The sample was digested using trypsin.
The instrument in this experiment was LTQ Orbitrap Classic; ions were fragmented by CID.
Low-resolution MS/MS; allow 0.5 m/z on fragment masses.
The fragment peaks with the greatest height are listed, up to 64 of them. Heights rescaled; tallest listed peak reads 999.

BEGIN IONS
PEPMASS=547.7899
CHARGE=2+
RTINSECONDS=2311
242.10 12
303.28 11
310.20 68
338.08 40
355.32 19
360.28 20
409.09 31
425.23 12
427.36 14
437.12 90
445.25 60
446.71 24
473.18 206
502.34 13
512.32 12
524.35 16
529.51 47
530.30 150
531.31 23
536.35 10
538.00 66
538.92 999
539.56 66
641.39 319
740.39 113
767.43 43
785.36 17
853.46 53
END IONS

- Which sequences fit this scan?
  QLIVSEDYK (0.99)

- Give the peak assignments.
  - y(2), 310.20
- y(3), 425.23
- b(5)-NH3, 524.35
- precursor-H2O(2+), 538.92
- y(5), 641.39
- y(6), 740.39
- b(7)-H2O, 767.43
- y(7), 853.46